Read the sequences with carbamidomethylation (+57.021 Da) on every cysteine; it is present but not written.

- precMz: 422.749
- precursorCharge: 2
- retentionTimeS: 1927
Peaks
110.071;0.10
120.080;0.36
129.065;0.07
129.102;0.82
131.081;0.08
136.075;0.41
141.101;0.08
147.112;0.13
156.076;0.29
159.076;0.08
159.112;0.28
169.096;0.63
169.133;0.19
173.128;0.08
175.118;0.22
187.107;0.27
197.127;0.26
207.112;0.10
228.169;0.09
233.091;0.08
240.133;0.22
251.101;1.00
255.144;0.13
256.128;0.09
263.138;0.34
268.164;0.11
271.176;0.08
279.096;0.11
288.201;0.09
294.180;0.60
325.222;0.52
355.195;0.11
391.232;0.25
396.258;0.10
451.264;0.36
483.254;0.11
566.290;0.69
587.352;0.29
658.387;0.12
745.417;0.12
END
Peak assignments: 120.080: imm. F, 159.112: a_2, 169.096: b_2-H2O, 187.107: b_2, 240.133: b_3-H2O, 256.128: internal SAP, 263.138: y_2, 268.164: internal APV, 294.180: y_5++, 325.222: internal PVK, 355.195: b_4, 391.232: y_3, 396.258: internal APVK, 587.352: y_5, 658.387: y_6, 745.417: y_7
Hits:
  VSAPVKPF [0.99]
Mods: none
Monoisotopic mass: 843.4854 Da
Intensity explained: 44%
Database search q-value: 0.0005
Source protein: ZP domain-containing protein-like isoform X1 (LOC116301747, A0A6P8IIX6)
Location: 319-326
Neutral mass: 843.483 Da
Cleavage: one end was not made by the enzyme
Residues the ladder does not order: P7-F8

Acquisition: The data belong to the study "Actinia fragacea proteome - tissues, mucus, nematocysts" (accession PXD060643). In terms of species, the sample is from Actinia fragacea. Recorded for this sample: extract: SDT buffer protein extract, trypsin digest. Protein digestion was performed with trypsin. Setup: Q Exactive HF, HCD.